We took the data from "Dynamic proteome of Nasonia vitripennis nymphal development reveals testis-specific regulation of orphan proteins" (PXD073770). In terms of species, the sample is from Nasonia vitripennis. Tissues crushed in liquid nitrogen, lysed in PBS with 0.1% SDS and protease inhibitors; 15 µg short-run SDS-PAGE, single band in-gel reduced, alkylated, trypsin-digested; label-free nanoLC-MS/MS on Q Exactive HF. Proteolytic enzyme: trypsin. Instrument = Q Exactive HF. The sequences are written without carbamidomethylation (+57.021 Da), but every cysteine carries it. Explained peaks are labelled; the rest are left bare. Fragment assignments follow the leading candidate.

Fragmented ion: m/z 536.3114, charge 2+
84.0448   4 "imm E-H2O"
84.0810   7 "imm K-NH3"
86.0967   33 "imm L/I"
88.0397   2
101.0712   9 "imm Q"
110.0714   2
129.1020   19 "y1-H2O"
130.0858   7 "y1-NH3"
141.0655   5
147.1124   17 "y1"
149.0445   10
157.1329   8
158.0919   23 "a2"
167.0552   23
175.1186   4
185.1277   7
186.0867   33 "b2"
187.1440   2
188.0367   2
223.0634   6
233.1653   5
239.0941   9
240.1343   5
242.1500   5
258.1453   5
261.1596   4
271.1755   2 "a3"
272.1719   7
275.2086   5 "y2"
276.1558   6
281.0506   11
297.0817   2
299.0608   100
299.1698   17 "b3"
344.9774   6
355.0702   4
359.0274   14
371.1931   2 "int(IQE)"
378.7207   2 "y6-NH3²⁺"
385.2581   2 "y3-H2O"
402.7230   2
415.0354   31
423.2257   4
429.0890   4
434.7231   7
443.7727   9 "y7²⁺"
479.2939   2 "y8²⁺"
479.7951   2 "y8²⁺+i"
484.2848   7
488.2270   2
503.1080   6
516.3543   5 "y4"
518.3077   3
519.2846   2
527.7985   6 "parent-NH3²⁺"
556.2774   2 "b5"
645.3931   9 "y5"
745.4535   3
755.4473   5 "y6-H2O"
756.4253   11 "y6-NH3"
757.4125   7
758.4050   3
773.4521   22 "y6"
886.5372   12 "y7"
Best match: NAIQEIQKK
Estimated confidence: 99%
Theoretical neutral mass: 1070.6084 Da
Bonds covered: 7 of 8
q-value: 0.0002
Protein match: Cullin family profile domain-containing protein (100123007, A0A7M7HA55)
Measured neutral mass: 1070.608 Da
Order not shown by the fragments: I6-Q7